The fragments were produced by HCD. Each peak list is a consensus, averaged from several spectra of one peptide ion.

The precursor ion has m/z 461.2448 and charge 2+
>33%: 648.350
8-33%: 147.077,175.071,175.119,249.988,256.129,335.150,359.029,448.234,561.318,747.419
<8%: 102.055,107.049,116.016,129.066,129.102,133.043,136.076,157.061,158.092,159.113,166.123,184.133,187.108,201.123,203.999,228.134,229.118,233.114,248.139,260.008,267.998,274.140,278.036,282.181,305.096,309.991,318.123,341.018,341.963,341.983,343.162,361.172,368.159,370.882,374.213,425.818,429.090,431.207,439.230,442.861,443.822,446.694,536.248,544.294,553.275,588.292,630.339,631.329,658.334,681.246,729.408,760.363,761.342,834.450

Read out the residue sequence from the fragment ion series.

The precursor ion at m/z 461.2448 carries charge 2+, so its neutral mass is 920.475 Da.

Take water plus a proton (19.018) as the start and read the y series from the C-terminus:
y1 175.119: +156.101 = R
y? 335.150: +160.031 = a gap, perhaps C + G
y? 448.234: +113.084 = L/I
y? 561.318: +113.084 = L/I
y? 648.350: +87.032 = S
y? 747.419: +99.069 = V
y? 834.450: +87.031 = S
Last y ion to whole peptide (MH+): 87.03 = S

b ladder as read from the N-terminus, with a proton (1.007) as the base:
b2 175.071: +174.064 = a gap, perhaps A + C, or S + S
b3 274.140: +99.069 = V
b4 361.172: +87.032 = S

Together the steps give SSVSLL[160.031]R, with each open stretch written as its mass. L is written for L/I.

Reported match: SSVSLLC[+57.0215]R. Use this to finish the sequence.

Gap 160.031 -> C[+57.0215] (160.031)
Calculated mass 920.475 Da; observed 920.475 Da.

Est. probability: 0.99
Assigned peaks: 648.350 is y(5), 747.419 is y(6), 561.318 is y(4), 448.234 is y(3), 256.129 is b(3)-H2O, 175.119 is y(1), 147.077 is a(2), 175.071 is b(2), 335.150 is y(2), 159.113 is int(SV-CO), 318.123 is y(2)-NH3, 187.108 is int(SV), 343.162 is b(4)-H2O, 201.123 is int(SL), 157.061 is b(2)-H2O, 431.207 is y(3)-NH3, 630.339 is y(5)-H2O, 133.043 is imm C(cam), 158.092 is y(1)-NH3, 361.172 is b(4), 631.329 is y(5)-NH3, 834.450 is y(7), 274.140 is b(3), 544.294 is y(4)-NH3, 374.213 is y(6)^2, 729.408 is y(6)-H2O